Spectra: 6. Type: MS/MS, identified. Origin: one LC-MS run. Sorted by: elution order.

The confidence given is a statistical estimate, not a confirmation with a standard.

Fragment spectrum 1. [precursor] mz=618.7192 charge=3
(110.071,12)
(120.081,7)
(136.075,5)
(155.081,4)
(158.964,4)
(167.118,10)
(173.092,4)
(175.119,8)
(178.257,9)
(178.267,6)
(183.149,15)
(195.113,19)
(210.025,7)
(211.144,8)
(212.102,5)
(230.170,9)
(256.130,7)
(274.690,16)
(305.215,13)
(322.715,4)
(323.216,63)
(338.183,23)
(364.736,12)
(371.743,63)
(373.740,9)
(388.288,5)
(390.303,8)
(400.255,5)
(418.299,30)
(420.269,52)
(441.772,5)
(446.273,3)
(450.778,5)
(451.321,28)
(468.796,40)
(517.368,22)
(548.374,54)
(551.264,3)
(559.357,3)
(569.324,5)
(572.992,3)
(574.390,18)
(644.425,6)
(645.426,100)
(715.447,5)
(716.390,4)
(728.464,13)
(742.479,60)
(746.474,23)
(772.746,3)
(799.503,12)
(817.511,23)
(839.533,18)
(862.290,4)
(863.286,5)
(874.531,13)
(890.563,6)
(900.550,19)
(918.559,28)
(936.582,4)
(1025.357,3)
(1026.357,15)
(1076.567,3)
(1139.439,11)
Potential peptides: {"(+304.21)-LVGATATPPPPPK(+304.21)": "confident, 99%"}
Backbone bonds with an ion: 12 of 12
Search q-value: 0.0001
Assignments:
(110.071,12) "n/a"
(120.081,7) "n/a"
(136.075,5) "n/a"
(155.081,4) "int. AT-H2O"
(158.964,4) "n/a"
(167.118,10) "int. PP-CO"
(173.092,4) "int. AT"
(175.119,8) "n/a"
(178.257,9) "n/a"
(178.267,6) "n/a"
(183.149,15) "n/a"
(195.113,19) "int. PP"
(210.025,7) "n/a"
(211.144,8) "n/a"
(212.102,5) "n/a"
(230.170,9) "n/a"
(256.130,7) "n/a"
(274.690,16) "y2++"
(305.215,13) "tag ion"
(322.715,4) "n/a"
(323.216,63) "y3++"
(338.183,23) "n/a"
(364.736,12) "n/a"
(371.743,63) "y4++"
(373.740,9) "n/a"
(388.288,5) "n/a"
(390.303,8) "a1"
(400.255,5) "n/a"
(418.299,30) "b1"
(420.269,52) "y5++"
(441.772,5) "n/a"
(446.273,3) "n/a"
(450.778,5) "n/a"
(451.321,28) "y1"
(468.796,40) "y6++"
(517.368,22) "b2"
(548.374,54) "y2"
(551.264,3) "n/a"
(559.357,3) "n/a"
(569.324,5) "n/a"
(572.992,3) "n/a"
(574.390,18) "b3"
(644.425,6) "n/a"
(645.426,100) "b4"
(715.447,5) "n/a"
(716.390,4) "n/a"
(728.464,13) "b5-H2O"
(742.479,60) "y4"
(746.474,23) "b5"
(772.746,3) "n/a"
(799.503,12) "b6-H2O"
(817.511,23) "b6"
(839.533,18) "y5"
(862.290,4) "n/a"
(863.286,5) "n/a"
(874.531,13) "n/a"
(890.563,6) "a7"
(900.550,19) "b7-H2O"
(918.559,28) "b7"
(936.582,4) "y6"
(1025.357,3) "n/a"
(1026.357,15) "n/a"
(1076.567,3) "n/a"
(1139.439,11) "n/a"

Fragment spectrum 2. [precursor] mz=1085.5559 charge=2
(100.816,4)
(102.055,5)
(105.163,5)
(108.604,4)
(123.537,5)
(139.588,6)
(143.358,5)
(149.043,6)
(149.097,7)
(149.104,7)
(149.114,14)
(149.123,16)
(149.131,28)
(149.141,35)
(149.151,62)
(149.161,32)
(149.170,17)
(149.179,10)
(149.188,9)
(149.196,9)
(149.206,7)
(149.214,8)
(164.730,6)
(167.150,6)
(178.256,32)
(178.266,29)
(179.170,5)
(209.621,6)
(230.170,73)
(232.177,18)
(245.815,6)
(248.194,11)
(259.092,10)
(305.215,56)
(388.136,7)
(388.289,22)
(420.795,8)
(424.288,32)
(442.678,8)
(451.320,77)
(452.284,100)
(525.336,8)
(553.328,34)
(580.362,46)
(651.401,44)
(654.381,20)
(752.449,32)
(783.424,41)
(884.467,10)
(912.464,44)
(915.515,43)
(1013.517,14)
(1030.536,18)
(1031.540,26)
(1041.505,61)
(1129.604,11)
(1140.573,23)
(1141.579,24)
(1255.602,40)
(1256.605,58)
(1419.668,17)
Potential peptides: {"(+304.21)-FTTEEEVDYTAEK(+304.21)": "confident, 99%"}
Backbone bonds with an ion: 12 of 12
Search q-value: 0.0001
Assignments:
(100.816,4) "n/a"
(102.055,5) "imm E"
(105.163,5) "n/a"
(108.604,4) "n/a"
(123.537,5) "n/a"
(139.588,6) "n/a"
(143.358,5) "n/a"
(149.043,6) "n/a"
(149.097,7) "n/a"
(149.104,7) "n/a"
(149.114,14) "n/a"
(149.123,16) "n/a"
(149.131,28) "n/a"
(149.141,35) "n/a"
(149.151,62) "n/a"
(149.161,32) "n/a"
(149.170,17) "n/a"
(149.179,10) "n/a"
(149.188,9) "n/a"
(149.196,9) "n/a"
(149.206,7) "n/a"
(149.214,8) "n/a"
(164.730,6) "n/a"
(167.150,6) "n/a"
(178.256,32) "n/a"
(178.266,29) "n/a"
(179.170,5) "n/a"
(209.621,6) "n/a"
(230.170,73) "n/a"
(232.177,18) "n/a"
(245.815,6) "n/a"
(248.194,11) "n/a"
(259.092,10) "int. EE"
(305.215,56) "tag ion"
(388.136,7) "int. EEE"
(388.289,22) "n/a"
(420.795,8) "n/a"
(424.288,32) "a1"
(442.678,8) "n/a"
(451.320,77) "y1"
(452.284,100) "b1"
(525.336,8) "a2"
(553.328,34) "b2"
(580.362,46) "y2"
(651.401,44) "y3"
(654.381,20) "b3"
(752.449,32) "y4"
(783.424,41) "b4"
(884.467,10) "a5"
(912.464,44) "b5"
(915.515,43) "y5"
(1013.517,14) "y6-NH3"
(1030.536,18) "y6"
(1031.540,26) "n/a"
(1041.505,61) "b6"
(1129.604,11) "y7"
(1140.573,23) "b7"
(1141.579,24) "b7 iso1"
(1255.602,40) "b8"
(1256.605,58) "b8 iso1"
(1419.668,17) "n/a"

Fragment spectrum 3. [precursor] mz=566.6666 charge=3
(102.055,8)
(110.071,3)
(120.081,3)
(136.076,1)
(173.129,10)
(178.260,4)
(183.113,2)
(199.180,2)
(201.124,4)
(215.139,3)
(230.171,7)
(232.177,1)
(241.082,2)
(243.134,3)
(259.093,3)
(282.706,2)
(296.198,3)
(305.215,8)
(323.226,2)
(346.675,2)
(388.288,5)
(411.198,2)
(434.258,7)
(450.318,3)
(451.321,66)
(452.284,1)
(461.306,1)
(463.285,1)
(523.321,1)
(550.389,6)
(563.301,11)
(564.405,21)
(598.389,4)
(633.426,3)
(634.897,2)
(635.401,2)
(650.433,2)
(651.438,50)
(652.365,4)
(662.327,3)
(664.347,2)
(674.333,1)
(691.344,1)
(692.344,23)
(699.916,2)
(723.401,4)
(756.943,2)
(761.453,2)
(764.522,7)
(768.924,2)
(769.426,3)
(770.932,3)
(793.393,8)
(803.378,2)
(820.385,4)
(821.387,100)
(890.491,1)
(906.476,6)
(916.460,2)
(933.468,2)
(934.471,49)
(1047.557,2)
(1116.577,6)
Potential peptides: {"(+304.21)-EEEELISLK(+304.21)": "confident, 99%"}
Backbone bonds with an ion: 8 of 8
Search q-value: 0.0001
Assignments:
(102.055,8) "imm E"
(110.071,3) "n/a"
(120.081,3) "n/a"
(136.076,1) "n/a"
(173.129,10) "int. IS-CO"
(178.260,4) "n/a"
(183.113,2) "int. IS-H2O"
(199.180,2) "n/a"
(201.124,4) "int. IS"
(215.139,3) "int. EL-CO"
(230.171,7) "n/a"
(232.177,1) "n/a"
(241.082,2) "int. EE-H2O"
(243.134,3) "int. EL"
(259.093,3) "int. EE"
(282.706,2) "y2++"
(296.198,3) "n/a"
(305.215,8) "tag ion"
(323.226,2) "n/a"
(346.675,2) "n/a"
(388.288,5) "n/a"
(411.198,2) "n/a"
(434.258,7) "b1"
(450.318,3) "n/a"
(451.321,66) "y1"
(452.284,1) "n/a"
(461.306,1) "n/a"
(463.285,1) "n/a"
(523.321,1) "n/a"
(550.389,6) "n/a"
(563.301,11) "b2"
(564.405,21) "y2"
(598.389,4) "n/a"
(633.426,3) "y3-H2O"
(634.897,2) "n/a"
(635.401,2) "n/a"
(650.433,2) "n/a"
(651.438,50) "y3"
(652.365,4) "n/a"
(662.327,3) "n/a"
(664.347,2) "a3"
(674.333,1) "b3-H2O"
(691.344,1) "n/a"
(692.344,23) "b3"
(699.916,2) "n/a"
(723.401,4) "n/a"
(756.943,2) "n/a"
(761.453,2) "n/a"
(764.522,7) "y4"
(768.924,2) "n/a"
(769.426,3) "n/a"
(770.932,3) "n/a"
(793.393,8) "a4"
(803.378,2) "b4-H2O"
(820.385,4) "n/a"
(821.387,100) "b4"
(890.491,1) "n/a"
(906.476,6) "a5"
(916.460,2) "b5-H2O"
(933.468,2) "n/a"
(934.471,49) "b5"
(1047.557,2) "b6"
(1116.577,6) "b7-H2O"

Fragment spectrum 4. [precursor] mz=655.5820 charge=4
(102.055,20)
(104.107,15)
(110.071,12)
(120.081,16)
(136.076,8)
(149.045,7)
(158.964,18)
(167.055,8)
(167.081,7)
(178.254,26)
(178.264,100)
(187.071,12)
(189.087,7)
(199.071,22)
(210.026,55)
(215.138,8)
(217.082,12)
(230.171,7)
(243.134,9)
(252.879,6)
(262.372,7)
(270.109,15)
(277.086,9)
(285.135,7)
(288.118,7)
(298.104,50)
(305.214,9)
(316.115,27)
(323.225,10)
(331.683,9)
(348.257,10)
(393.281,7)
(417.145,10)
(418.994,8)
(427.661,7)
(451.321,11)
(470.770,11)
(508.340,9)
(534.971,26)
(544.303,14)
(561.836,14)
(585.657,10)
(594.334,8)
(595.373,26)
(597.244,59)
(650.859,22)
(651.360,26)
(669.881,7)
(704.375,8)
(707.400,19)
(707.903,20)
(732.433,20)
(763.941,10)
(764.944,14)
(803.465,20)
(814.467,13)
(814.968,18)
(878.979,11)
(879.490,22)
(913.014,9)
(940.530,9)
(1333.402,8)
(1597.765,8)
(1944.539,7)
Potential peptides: {"(+42.01)-GSELESAM(+15.99)ETLINVFHAHSGK(+304.21)": "confident, 99%"}
Backbone bonds with an ion: 14 of 20
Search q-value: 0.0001
Assignments:
(102.055,20) "imm E"
(104.107,15) "n/a"
(110.071,12) "imm H"
(120.081,16) "imm F"
(136.076,8) "n/a"
(149.045,7) "n/a"
(158.964,18) "n/a"
(167.055,8) "n/a"
(167.081,7) "n/a"
(178.254,26) "n/a"
(178.264,100) "n/a"
(187.071,12) "b2"
(189.087,7) "n/a"
(199.071,22) "n/a"
(210.026,55) "n/a"
(215.138,8) "n/a"
(217.082,12) "n/a"
(230.171,7) "n/a"
(243.134,9) "n/a"
(252.879,6) "n/a"
(262.372,7) "n/a"
(270.109,15) "n/a"
(277.086,9) "n/a"
(285.135,7) "n/a"
(288.118,7) "a3"
(298.104,50) "b3-H2O"
(305.214,9) "tag ion"
(316.115,27) "b3"
(323.225,10) "n/a"
(331.683,9) "n/a"
(348.257,10) "n/a"
(393.281,7) "n/a"
(417.145,10) "n/a"
(418.994,8) "n/a"
(427.661,7) "n/a"
(451.321,11) "y1"
(470.770,11) "y6++"
(508.340,9) "y2"
(534.971,26) "n/a"
(544.303,14) "y7++"
(561.836,14) "n/a"
(585.657,10) "n/a"
(594.334,8) "n/a"
(595.373,26) "y3"
(597.244,59) "n/a"
(650.859,22) "y9++"
(651.360,26) "y9++ iso1"
(669.881,7) "n/a"
(704.375,8) "n/a"
(707.400,19) "y10++"
(707.903,20) "y10++ iso1"
(732.433,20) "y4"
(763.941,10) "y11++"
(764.944,14) "n/a"
(803.465,20) "y5"
(814.467,13) "y12++"
(814.968,18) "y12++ iso1"
(878.979,11) "y13++"
(879.490,22) "n/a"
(913.014,9) "n/a"
(940.530,9) "y6"
(1333.402,8) "n/a"
(1597.765,8) "n/a"
(1944.539,7) "n/a"

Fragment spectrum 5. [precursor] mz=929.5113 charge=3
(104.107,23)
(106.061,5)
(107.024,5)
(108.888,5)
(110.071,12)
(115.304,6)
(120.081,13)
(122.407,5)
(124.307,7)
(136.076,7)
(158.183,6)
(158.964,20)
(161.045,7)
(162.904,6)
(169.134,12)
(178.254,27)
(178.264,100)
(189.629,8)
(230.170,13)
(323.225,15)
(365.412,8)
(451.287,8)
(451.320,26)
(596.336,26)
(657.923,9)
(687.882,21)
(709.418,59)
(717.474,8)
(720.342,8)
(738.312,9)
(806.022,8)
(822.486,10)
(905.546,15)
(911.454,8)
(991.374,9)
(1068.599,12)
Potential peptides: {"(+304.21)-YQLPVYC(+57.02)LAPPINMIEEK(+304.21)": "probable, 90%"}
Backbone bonds with an ion: 7 of 17
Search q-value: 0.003
Assignments:
(104.107,23) "n/a"
(106.061,5) "n/a"
(107.024,5) "n/a"
(108.888,5) "n/a"
(110.071,12) "n/a"
(115.304,6) "n/a"
(120.081,13) "n/a"
(122.407,5) "n/a"
(124.307,7) "n/a"
(136.076,7) "imm Y"
(158.183,6) "n/a"
(158.964,20) "n/a"
(161.045,7) "n/a"
(162.904,6) "n/a"
(169.134,12) "n/a"
(178.254,27) "n/a"
(178.264,100) "n/a"
(189.629,8) "n/a"
(230.170,13) "n/a"
(323.225,15) "n/a"
(365.412,8) "n/a"
(451.287,8) "n/a"
(451.320,26) "y1"
(596.336,26) "b2"
(657.923,9) "n/a"
(687.882,21) "y9++"
(709.418,59) "b3"
(717.474,8) "n/a"
(720.342,8) "n/a"
(738.312,9) "n/a"
(806.022,8) "n/a"
(822.486,10) "y4"
(905.546,15) "b5"
(911.454,8) "n/a"
(991.374,9) "n/a"
(1068.599,12) "b6"

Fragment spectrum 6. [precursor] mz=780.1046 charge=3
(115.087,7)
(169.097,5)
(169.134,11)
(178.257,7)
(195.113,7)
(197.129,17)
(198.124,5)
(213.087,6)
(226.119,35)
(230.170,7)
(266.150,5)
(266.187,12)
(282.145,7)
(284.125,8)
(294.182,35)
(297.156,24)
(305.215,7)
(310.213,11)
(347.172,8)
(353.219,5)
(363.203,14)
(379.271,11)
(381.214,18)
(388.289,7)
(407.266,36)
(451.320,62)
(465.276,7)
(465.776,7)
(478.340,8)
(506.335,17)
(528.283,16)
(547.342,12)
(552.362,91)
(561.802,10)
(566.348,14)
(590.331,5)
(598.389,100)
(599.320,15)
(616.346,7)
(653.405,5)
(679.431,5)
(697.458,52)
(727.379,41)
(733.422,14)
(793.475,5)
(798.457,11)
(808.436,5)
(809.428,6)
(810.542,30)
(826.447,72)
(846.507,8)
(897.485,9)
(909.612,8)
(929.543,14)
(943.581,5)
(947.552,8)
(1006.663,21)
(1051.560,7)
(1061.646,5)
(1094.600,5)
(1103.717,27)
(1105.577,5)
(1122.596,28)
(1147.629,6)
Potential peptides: {"(+304.21)-LEWLTLMPDAANLDK(+304.21)": "probable, 90%"}
Backbone bonds with an ion: 9 of 14
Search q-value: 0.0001
Assignments:
(115.087,7) "n/a"
(169.097,5) "n/a"
(169.134,11) "n/a"
(178.257,7) "n/a"
(195.113,7) "n/a"
(197.129,17) "n/a"
(198.124,5) "n/a"
(213.087,6) "n/a"
(226.119,35) "n/a"
(230.170,7) "n/a"
(266.150,5) "n/a"
(266.187,12) "n/a"
(282.145,7) "n/a"
(284.125,8) "n/a"
(294.182,35) "n/a"
(297.156,24) "n/a"
(305.215,7) "tag ion"
(310.213,11) "n/a"
(347.172,8) "n/a"
(353.219,5) "n/a"
(363.203,14) "n/a"
(379.271,11) "n/a"
(381.214,18) "n/a"
(388.289,7) "n/a"
(407.266,36) "n/a"
(451.320,62) "y1"
(465.276,7) "n/a"
(465.776,7) "n/a"
(478.340,8) "n/a"
(506.335,17) "n/a"
(528.283,16) "n/a"
(547.342,12) "b2"
(552.362,91) "n/a"
(561.802,10) "n/a"
(566.348,14) "y2"
(590.331,5) "n/a"
(598.389,100) "n/a"
(599.320,15) "n/a"
(616.346,7) "n/a"
(653.405,5) "n/a"
(679.431,5) "y3"
(697.458,52) "n/a"
(727.379,41) "n/a"
(733.422,14) "b3"
(793.475,5) "y4"
(798.457,11) "n/a"
(808.436,5) "n/a"
(809.428,6) "n/a"
(810.542,30) "n/a"
(826.447,72) "n/a"
(846.507,8) "b4"
(897.485,9) "n/a"
(909.612,8) "n/a"
(929.543,14) "b5-H2O"
(943.581,5) "n/a"
(947.552,8) "b5"
(1006.663,21) "n/a"
(1051.560,7) "n/a"
(1061.646,5) "n/a"
(1094.600,5) "n/a"
(1103.717,27) "n/a"
(1105.577,5) "n/a"
(1122.596,28) "n/a"
(1147.629,6) "y8"

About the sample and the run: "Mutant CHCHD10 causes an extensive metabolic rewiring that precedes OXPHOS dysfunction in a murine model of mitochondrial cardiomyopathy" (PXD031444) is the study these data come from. In terms of species, the sample is from Mus musculus. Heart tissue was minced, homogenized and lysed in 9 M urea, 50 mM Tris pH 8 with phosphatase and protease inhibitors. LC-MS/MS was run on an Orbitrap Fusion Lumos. The sample: material: heart. Proteolysis was carried out with trypsin. MS2 spectra: HCD, acquired on Orbitrap Fusion Lumos.